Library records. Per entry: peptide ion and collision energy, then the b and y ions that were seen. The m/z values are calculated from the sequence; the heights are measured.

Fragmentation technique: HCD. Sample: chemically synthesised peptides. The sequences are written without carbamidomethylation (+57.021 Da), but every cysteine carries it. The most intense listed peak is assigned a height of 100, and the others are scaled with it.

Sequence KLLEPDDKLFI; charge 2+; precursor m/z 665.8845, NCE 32
132.102,11 y1
242.186,37 b2
279.170,100 y2
355.270,35 b3
392.254,4 y3
424.232,2 y7++
484.313,78 b4
520.349,13 y4
526.803,41 b9++
600.337,33 b10++
635.376,13 y5
696.393,17 b6
811.420,96 b7
847.456,96 y7
939.515,63 b8
976.499,20 y8
1052.599,61 b9
1089.583,30 y9
1199.667,7 b10
1202.667,11 y10

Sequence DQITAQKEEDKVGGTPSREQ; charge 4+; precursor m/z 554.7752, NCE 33
147.076,47 y1
244.093,100 b2
308.656,42 y5++
357.177,6 b3
359.180,2 y6++
458.225,5 b4
465.736,7 y9++
519.252,20 y4
520.594,6 y14+++
529.783,7 y10++
563.280,7 y15+++
586.959,14 y16+++
587.297,22 y11++
616.305,86 y5
620.641,64 y17+++
651.818,5 y12++
658.336,46 y18+++
716.339,16 y13++
717.353,11 y6
774.374,15 y7
780.387,23 y14++
831.396,79 y8
844.416,7 y15++
879.935,11 y16++
930.464,31 y9

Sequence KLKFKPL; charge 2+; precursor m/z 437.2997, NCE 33
229.155,100 y2
242.186,22 b2
316.710,3 y5++
357.250,16 y3
370.281,6 b3
371.752,6 b6++
373.252,2 y6++
504.318,6 y4
517.350,22 b4
632.413,33 y5
645.445,16 b5
745.497,17 y6

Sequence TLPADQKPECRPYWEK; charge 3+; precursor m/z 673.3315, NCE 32
147.113,16 y1
215.139,26 b2
276.155,5 y2
462.235,5 y3
519.745,12 y7++
632.793,24 y9++
696.840,12 y10++
697.348,9 b12++
722.351,5 y5
760.869,19 y11++
818.383,26 y12++
853.901,29 y13++
902.428,100 y14++
1038.483,5 y7
1264.578,43 y9
1392.673,3 y10
1393.689,2 b12

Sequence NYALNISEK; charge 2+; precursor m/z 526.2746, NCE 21
147.113,2 y1
276.155,2 y2
278.114,50 b2
349.151,23 b3
363.187,7 y3
462.235,4 b4
469.253,10 y8++
476.271,3 y4
590.314,17 y5
689.362,2 b6
703.398,35 y6
774.436,100 y7
937.499,3 y8

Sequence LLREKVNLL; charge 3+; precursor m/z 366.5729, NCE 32
132.102,100 y1
227.175,11 b2
245.186,10 y2
256.663,2 b4++
370.245,18 b6++
383.277,23 b3
427.266,35 b7++
483.808,10 b8++
492.814,4 y8++
512.319,30 b4
640.414,47 b5
739.482,30 b6
853.525,45 b7